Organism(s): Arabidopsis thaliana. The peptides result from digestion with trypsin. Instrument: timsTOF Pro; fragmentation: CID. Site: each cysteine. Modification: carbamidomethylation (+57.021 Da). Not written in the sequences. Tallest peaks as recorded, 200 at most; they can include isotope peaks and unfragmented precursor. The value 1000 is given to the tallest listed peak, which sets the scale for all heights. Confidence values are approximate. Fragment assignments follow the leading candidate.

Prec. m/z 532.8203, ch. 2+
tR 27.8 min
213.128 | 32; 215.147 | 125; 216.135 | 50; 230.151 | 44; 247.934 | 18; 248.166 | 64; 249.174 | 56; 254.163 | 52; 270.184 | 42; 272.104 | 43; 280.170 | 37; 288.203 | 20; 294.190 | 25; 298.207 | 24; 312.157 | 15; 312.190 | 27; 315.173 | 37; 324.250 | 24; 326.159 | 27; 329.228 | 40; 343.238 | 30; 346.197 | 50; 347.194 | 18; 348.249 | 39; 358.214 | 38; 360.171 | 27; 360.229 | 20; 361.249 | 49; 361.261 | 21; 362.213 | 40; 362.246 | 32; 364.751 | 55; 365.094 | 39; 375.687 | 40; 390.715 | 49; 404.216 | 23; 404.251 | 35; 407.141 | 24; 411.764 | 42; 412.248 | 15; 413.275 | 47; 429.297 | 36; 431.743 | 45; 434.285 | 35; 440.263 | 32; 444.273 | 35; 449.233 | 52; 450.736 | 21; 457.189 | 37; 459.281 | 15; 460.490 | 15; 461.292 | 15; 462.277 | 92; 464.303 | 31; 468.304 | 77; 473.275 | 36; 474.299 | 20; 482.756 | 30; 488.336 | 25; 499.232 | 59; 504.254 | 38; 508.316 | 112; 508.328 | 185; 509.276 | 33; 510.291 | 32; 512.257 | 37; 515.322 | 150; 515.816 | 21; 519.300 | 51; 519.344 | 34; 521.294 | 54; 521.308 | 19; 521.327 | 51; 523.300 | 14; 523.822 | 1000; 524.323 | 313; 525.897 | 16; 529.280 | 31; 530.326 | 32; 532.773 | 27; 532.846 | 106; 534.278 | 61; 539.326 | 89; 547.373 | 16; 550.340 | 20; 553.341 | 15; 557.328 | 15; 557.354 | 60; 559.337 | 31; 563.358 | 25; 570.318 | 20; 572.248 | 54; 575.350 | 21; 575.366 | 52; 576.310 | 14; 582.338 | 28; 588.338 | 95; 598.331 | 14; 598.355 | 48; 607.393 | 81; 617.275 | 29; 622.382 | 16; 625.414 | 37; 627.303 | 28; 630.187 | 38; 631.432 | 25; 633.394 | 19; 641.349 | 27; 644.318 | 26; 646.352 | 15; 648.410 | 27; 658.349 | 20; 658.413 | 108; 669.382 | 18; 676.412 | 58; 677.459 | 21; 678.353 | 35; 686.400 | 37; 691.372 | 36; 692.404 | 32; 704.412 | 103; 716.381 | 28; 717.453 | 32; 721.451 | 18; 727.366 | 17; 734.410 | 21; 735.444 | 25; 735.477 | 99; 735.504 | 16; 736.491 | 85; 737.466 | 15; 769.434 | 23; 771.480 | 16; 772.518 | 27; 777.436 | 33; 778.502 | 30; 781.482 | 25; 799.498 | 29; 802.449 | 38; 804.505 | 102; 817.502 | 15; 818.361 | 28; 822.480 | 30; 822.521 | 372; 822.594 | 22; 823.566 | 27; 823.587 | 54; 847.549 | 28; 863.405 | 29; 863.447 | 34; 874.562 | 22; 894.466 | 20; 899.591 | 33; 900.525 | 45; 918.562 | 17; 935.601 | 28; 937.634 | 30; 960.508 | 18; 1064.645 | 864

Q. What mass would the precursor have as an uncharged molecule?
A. Neutral mass: 1063.626 Da; formula: (m/z − 1.00728) × 2.

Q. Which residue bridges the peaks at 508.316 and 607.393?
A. For a gap of 99.077, the match is valine (V), with residue mass 99.068.

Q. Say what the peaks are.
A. 248.166 y2; 361.249 y3; 508.316 y4; 607.393 y5; 735.477 y6; 822.521 y7; 411.764 y7++; 935.601 y8; 468.304 y8++; 557.328 b5; 704.412 b6; 817.502 b7; 230.151 y2-H2O; 343.238 y3-H2O; 804.505 y7-H2O; 918.562 y8-NH3; 312.157 b3-H2O; 440.263 b4-H2O; 539.326 b5-H2O; 686.400 b6-H2O; 900.525 b8-H2O; 676.412 a6; 523.822 prec-H2O++; 1064.645 prec; 362.213 int(FLT); 462.277 int(SKVF); 524.323 prec-H2O++ iso1

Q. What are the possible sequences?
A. EISKVFLTK (confidence 99%)

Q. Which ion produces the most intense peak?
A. The identity of the m/z 523.822 peak is prec-H2O++: the whole peptide after loss of water.

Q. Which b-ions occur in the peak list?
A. b5, b6 and b7.